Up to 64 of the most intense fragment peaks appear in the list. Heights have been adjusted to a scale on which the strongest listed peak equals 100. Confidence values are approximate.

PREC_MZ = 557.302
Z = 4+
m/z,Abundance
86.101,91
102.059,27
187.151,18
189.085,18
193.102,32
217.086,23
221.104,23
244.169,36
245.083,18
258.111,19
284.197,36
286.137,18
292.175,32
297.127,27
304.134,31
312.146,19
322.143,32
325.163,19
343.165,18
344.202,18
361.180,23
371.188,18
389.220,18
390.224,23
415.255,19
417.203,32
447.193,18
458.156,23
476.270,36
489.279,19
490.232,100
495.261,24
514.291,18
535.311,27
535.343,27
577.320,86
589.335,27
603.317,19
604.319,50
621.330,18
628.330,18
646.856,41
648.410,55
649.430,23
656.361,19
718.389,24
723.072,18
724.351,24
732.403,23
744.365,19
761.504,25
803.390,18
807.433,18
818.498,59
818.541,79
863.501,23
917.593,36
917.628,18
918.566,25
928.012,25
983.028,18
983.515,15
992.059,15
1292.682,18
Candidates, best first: {"GYTLLSEGIDEMVGIIYKPK": "high, 90%"}
Modifications: none; Backbone bonds with an ion: 8 of 19; Protein's organism: Homo sapiens; Order taken from the database: G1-T3, L4-I9, E11-M12, I16-K18, P19-K20
Interpreted peaks:
818.498: y7
648.410: y5
646.856: y11(2+)
244.169: y2
284.197: internal GII
917.593: y8
193.102: a2
322.143: b3
304.134: b3-18
589.335: y10(2+)
761.504: y6
803.390: b8-18
389.220: internal YKP
983.028: b18-18(2+)
1292.682: y11
983.515: b18-17(2+)

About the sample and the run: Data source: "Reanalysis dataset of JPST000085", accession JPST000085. Sample source (organism): Homo sapiens. Sample conditions: strain: 585A1 induced pluripotent stem cell line; material: cells. Digestion: trypsin. The peptides were measured on TripleTOF 5600.